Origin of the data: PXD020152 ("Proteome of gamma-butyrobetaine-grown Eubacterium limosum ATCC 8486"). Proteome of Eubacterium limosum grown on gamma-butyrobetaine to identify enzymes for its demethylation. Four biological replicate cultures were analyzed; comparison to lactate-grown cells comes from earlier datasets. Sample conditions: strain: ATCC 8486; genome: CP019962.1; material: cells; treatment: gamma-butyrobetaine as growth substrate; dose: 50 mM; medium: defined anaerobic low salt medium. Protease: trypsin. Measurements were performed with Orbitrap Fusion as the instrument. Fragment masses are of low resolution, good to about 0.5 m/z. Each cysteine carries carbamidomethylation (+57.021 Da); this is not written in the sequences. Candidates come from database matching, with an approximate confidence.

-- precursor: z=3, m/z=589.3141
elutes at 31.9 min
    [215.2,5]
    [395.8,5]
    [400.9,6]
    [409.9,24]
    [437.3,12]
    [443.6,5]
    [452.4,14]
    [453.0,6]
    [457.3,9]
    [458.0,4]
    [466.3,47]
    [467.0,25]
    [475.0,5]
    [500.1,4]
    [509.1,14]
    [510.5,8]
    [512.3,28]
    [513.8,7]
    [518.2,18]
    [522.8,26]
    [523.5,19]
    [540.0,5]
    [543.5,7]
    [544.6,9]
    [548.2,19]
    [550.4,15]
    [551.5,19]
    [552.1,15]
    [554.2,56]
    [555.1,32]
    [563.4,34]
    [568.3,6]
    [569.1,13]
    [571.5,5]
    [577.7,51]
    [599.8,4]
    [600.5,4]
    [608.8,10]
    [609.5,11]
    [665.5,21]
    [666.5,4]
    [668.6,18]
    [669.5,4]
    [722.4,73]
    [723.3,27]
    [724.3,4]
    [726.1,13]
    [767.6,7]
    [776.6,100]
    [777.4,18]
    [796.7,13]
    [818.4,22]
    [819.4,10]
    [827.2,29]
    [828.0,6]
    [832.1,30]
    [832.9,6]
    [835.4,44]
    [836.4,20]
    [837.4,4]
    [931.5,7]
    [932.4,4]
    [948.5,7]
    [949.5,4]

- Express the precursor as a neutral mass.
  Using (m/z − 1.00728) × 3, the mass is 1764.920 Da.

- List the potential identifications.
  LTTDHLHIIGDIFDR (prob. 99%)

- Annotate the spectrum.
  215.2  b2
409.9  b7²⁺
437.3  y3
457.3  b8-H2O²⁺
466.3  b8²⁺
475.0  y8²⁺
518.2  y13³⁺
522.8  b9²⁺
543.5  y9²⁺
550.4  y4
551.5  b10²⁺
568.3  b5
608.8  b11²⁺
665.5  b12²⁺ or y5
668.6  y11²⁺
722.4  y6
723.3  y6 M+1
726.1  y12²⁺
776.6  y13²⁺
796.7  b14²⁺
818.4  b7
819.4  b7 M+1
827.2  y14²⁺
835.4  y7
836.4  y7 M+1
948.5  y8
949.5  y8 M+1

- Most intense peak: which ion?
  What appears at m/z 776.6 is y13²⁺, namely the last 13 residues (TDHLHIIGDIFDR), charge 2+.

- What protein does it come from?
  Fructose-1,6-bisphosphatase class 3 (fbp, A0AAC9W1U4), residues 197 to 211.

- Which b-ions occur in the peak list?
  b2, b5, b7, b8, b9, b10, b11 and b14.

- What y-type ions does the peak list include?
  y3, y4, y6, y7, y8, y9, y11, y12, y13 and y14.